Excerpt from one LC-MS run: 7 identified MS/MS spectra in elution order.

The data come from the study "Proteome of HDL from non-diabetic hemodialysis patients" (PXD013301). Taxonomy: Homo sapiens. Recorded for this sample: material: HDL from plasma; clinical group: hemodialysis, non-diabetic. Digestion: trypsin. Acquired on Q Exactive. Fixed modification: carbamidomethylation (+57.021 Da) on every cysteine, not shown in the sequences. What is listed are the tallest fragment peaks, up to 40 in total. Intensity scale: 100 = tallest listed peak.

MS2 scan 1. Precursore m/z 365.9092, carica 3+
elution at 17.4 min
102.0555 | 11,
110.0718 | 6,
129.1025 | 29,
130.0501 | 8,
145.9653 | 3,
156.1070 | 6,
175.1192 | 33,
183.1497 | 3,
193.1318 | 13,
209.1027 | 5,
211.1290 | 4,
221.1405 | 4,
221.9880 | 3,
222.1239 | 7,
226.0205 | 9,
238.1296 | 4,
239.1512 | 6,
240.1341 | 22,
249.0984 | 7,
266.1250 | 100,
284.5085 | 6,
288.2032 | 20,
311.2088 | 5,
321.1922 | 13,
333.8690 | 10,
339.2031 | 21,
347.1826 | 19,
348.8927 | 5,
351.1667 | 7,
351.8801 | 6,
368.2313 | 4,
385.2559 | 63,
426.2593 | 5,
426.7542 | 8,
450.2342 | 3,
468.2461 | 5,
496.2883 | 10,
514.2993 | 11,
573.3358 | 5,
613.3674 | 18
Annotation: 175.12 y1 +R, 288.20 y2 +L, 385.26 y3 +P, 193.13 y3(2+), 368.23 y3-17
Rank 1: TLRALRPLR (prob. 0.85)
Modifications: none | Chemical formula: C48H90N18O11 | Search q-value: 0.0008

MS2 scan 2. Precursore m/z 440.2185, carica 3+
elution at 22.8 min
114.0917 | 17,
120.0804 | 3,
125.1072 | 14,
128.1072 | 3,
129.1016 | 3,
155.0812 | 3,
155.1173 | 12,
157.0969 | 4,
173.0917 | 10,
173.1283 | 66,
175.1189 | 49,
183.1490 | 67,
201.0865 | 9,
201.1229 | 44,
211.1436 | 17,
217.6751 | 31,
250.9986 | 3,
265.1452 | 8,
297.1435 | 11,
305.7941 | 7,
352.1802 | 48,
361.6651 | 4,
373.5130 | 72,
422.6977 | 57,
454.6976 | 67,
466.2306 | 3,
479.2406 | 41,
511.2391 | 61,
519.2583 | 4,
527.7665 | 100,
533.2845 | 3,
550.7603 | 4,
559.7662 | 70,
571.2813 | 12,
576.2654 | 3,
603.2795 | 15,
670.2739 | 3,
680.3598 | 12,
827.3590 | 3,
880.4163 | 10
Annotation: 175.12 y1 +R, 297.14 y4(2+) +M(ox)RD, 361.67 y5(2+) +E, 454.70 y7(2+) +GE, 511.24 y8(2+) +L, 559.77 y9(2+) +P, 373.51 y9(3+), 603.28 y10(2+) +S, 201.12 b2 +LS, 265.15 y4-64(2+), 422.70 y7-64(2+), 479.24 y8-64(2+), 527.77 y9-64(2+), 550.76 y9-18(2+), 571.28 y10-64(2+), 173.13 a2, 183.15 internal PL-28, 211.14 internal PL
Rank 1: LSPLGEEM(ox)RDR (prob. 0.99)
Modifications: oxidation on M8 | Chemical formula: C53H91N17O20S | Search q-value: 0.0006 | Protein: Apolipoprotein A-I (APOA1, P02647)

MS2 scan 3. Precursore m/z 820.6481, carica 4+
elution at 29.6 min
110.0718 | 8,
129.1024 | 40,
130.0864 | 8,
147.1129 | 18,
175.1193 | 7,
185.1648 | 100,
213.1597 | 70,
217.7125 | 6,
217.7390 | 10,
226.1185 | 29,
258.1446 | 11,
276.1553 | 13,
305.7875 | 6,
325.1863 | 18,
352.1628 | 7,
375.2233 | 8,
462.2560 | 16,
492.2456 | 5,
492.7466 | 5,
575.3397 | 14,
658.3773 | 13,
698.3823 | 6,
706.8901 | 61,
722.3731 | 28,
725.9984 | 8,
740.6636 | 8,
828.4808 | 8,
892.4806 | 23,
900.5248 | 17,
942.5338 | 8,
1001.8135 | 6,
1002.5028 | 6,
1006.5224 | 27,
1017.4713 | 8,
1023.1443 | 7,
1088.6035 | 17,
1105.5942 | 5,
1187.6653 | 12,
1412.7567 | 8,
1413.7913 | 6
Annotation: 147.11 y1 +K, 276.16 y2 +E, 375.22 y3 +V, 462.26 y4 +S, 575.34 y5 +L, 722.37 y6 +M(ox), 892.48 y8 +GI, 1006.52 y9 +N, 1105.59 y10 +V, 1023.14 y26(3+), 213.16 b2 +VL, 129.10 y1-18, 130.09 y1-17, 258.14 y2-18, 658.38 y6-64, 828.48 y8-64, 185.16 a2, 352.16 internal VDH, 110.07 imm(H)
Rank 1: VLVDHFGYTKDDKHEQDM(ox)VNGIM(ox)LSVEK (prob. 0.90)
Modifications: oxidation on M18 and oxidation on M23 | Chemical formula: C142H223N37O48S2 | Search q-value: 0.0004 | Protein: Apolipoprotein B-100 (APOB, P04114)

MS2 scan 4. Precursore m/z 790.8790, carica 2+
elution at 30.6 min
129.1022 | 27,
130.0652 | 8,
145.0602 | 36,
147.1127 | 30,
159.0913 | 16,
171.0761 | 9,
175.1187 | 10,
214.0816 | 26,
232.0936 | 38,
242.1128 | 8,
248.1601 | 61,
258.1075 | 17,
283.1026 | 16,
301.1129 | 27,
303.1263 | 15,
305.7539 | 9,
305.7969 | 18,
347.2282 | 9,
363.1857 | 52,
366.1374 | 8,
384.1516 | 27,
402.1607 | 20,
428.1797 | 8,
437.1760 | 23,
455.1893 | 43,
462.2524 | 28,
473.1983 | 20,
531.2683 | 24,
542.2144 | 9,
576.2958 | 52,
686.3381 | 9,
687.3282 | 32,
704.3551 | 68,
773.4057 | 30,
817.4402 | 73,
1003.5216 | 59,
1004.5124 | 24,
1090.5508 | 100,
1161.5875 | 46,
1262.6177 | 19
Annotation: 147.11 y1 +K, 248.16 y2 +T, 363.19 y3 +D, 462.25 y4 +V, 576.30 y5 +N, 704.36 y6 +Q, 817.44 y7 +I, 1003.52 y8 +W, 1090.55 y9 +S, 1161.59 y10 +A, 1262.62 y11 +T, 145.06 b2 +SG, 232.09 b3 +S, 129.10 y1-18, 686.34 y6-18, 687.33 y6-17, 214.08 b3-18, 301.11 b4-18, 402.16 b5-18, 473.20 b6-18, 159.09 imm(W)
Rank 1: SGSSTASWIQNVDTK (prob. 0.99)
Modifications: none | Chemical formula: C66H105N19O26 | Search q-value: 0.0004 | Protein: Apolipoprotein B-100 (APOB, P04114)

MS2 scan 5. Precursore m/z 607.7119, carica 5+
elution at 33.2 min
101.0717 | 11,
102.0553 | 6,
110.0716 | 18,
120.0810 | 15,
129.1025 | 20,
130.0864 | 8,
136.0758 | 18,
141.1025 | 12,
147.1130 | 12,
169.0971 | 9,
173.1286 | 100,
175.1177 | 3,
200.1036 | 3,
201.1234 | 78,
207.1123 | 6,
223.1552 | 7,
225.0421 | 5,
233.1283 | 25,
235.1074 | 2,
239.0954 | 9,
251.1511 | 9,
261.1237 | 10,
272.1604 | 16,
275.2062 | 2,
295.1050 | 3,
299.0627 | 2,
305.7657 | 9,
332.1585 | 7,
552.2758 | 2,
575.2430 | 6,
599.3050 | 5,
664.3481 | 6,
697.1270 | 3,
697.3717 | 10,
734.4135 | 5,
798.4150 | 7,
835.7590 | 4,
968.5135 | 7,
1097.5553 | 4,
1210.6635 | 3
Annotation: 147.11 y1 +K, 275.21 y2 +K, 697.37 y5 +FQM(ox), 233.13 y5(3+), 798.42 y6 +T, 968.51 y8 +GL, 1097.56 y9 +E, 1210.66 y10 +L, 201.12 b2 +SL, 272.16 b3 +A, 129.10 y1-18, 130.09 y1-17, 173.13 a2, 141.10 internal AP-28, 169.10 internal AP, 200.10 internal AQ, 207.11 internal YA-28, 235.11 internal YA, 261.12 internal PY, 332.16 internal APY, 575.24 internal PYAQD, 101.07 imm(Q), 102.06 imm(E), 110.07 imm(H), 120.08 imm(F), 136.08 imm(Y)
Rank 1: SLAPYAQDTQEKLNHQLEGLTFQM(ox)KK (prob. 0.90)
Modifications: oxidation on M24 | Chemical formula: C133H212N36O43S | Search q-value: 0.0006 | Protein: Apolipoprotein A-IV (APOA4, P06727)

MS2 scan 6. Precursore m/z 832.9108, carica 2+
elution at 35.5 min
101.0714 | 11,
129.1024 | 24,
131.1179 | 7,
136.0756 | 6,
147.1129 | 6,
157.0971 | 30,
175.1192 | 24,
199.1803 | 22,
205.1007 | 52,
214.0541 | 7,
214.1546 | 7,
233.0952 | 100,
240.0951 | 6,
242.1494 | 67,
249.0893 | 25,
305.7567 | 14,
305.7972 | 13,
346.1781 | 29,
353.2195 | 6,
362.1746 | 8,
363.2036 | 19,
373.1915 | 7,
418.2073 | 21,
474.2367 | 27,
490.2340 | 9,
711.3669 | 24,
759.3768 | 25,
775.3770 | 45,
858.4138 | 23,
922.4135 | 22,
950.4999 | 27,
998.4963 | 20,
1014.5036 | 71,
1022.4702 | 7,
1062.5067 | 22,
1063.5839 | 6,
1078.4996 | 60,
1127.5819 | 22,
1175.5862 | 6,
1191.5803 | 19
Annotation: 175.12 y1 +R, 418.21 y3 +NE, 775.38 y6 +PM(ox)L, 922.41 y7 +M(ox), 1078.50 y9 +GV, 1191.58 y10 +I, 233.10 b2 +TM, 346.18 b3 +L, 474.24 b4 +Q, 858.41 y7-64, 1014.50 y9-64, 1127.58 y10-64, 205.10 a2, 129.10 internal GV-28, 157.10 internal GV, 214.15 internal LQ-28, 242.15 internal LQ, 373.19 internal MLQ, 101.07 imm(Q)
Rank 1: TMLQIGVM(ox)PM(ox)LNER (prob. 0.99)
Modifications: oxidation on M8 and oxidation on M10 | Chemical formula: C69H121N19O22S3 | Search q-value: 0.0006 | Protein: Phospholipid transfer protein (PLTP, P55058)

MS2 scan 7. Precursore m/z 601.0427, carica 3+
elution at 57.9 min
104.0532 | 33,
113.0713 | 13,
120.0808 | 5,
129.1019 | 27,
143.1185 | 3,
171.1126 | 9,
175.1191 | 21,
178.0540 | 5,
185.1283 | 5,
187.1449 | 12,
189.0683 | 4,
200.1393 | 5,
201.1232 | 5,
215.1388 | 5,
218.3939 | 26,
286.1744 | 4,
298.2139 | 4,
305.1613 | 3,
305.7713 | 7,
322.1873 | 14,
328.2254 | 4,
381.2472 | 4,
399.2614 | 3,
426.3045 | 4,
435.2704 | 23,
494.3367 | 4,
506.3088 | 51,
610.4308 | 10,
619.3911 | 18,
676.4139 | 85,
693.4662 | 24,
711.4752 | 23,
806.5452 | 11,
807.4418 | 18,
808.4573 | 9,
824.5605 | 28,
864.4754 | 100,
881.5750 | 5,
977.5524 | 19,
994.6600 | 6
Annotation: 175.12 y1 +R, 322.19 y2 +F, 435.27 y3 +L, 506.31 y4 +A, 619.39 y5 +L, 676.41 y6 +G, 864.48 y8 +GM, 977.55 y9 +L, 200.14 b2 +AK, 426.30 b4 +LI, 610.43 b6 +AL, 711.48 b7 +T, 824.56 b8 +L, 994.66 b10 +LG, 305.16 y2-17, 693.47 b7-18, 806.55 b8-18, 143.12 internal LG-28, 171.11 internal LG, 185.13 internal IA, 187.14 internal LT-28, 189.07 internal GM, 215.14 internal LT, 286.17 internal ALT, 298.21 internal LIA, 328.23 internal LTL, 399.26 internal IALT, 104.05 imm(M), 120.08 imm(F)
Rank 1: AKLIALTLLGMGLALFR (prob. 0.99)
Modifications: none | Chemical formula: C85H149N21O19S | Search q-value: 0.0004 | Protein: Serum paraoxonase/arylesterase 1 (PON1, P27169)